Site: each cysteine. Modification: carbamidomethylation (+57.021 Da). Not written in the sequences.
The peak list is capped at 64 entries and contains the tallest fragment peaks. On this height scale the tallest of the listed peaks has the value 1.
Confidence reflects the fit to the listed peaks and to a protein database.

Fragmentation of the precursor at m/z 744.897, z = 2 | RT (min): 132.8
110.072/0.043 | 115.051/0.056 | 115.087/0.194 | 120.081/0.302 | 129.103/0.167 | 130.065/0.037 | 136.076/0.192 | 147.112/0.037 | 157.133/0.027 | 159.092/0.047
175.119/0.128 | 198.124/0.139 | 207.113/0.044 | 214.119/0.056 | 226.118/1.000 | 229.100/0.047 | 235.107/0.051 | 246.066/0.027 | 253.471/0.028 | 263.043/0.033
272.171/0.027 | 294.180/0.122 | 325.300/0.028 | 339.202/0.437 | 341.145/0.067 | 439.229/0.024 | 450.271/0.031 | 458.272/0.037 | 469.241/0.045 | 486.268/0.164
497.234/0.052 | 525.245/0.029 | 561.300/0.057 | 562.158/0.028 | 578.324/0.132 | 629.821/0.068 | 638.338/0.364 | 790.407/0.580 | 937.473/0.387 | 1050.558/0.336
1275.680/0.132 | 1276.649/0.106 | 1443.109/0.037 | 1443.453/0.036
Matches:
1. (+43.01)-AVPQLFPDQGVFK (0.85)
Modifications: carbamylation on the N-terminus
Calculated mass: 1487.7773 Da
Matched intensity: 79%
Backbone bonds with an ion: 9 of 12
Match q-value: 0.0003
Protein: Orn/DAP/Arg decarboxylase 2 N-terminal domain-containing protein (NEMVEDRAFT_v1g237274, A7SHW6)
Position in protein: 271-283
Taxon: Nematostella vectensis
Peak labels:
110.072/0.043 [?] | 115.051/0.056 [b(1)] | 115.087/0.194 [?] | 120.081/0.302 [F immonium] | 129.103/0.167 [y(1)-H2O] | 130.065/0.037 [?] | 136.076/0.192 [?] | 147.112/0.037 [y(1)] | 157.133/0.027 [?] | 159.092/0.047 [?]
175.119/0.128 [?] | 198.124/0.139 [internal PQ-CO] | 207.113/0.044 [?] | 214.119/0.056 [b(2)] | 226.118/1.000 [internal PQ] | 229.100/0.047 [?] | 235.107/0.051 [?] | 246.066/0.027 [?] | 253.471/0.028 [?] | 263.043/0.033 [?]
272.171/0.027 [?] | 294.180/0.122 [y(2)] | 325.300/0.028 [?] | 339.202/0.437 [internal PQL] | 341.145/0.067 [internal PDQ] | 439.229/0.024 [b(4)] | 450.271/0.031 [y(4)] | 458.272/0.037 [?] | 469.241/0.045 [y(8)++] | 486.268/0.164 [internal PQLF]
497.234/0.052 [internal PDQGV] | 525.245/0.029 [?] | 561.300/0.057 [y(5)-NH3] | 562.158/0.028 [?] | 578.324/0.132 [y(5)] | 629.821/0.068 [y(11)-NH3++] | 638.338/0.364 [y(11)++] | 790.407/0.580 [y(7)] | 937.473/0.387 [y(8)] | 1050.558/0.336 [y(9)]
1275.680/0.132 [y(11)] | 1276.649/0.106 [?] | 1443.109/0.037 [?] | 1443.453/0.036 [?]

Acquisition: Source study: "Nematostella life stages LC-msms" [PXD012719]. The sample material stems from Nematostella vectensis. Protease for the digest: trypsin. Fragmentation by HCD; spectra measured on Q Exactive.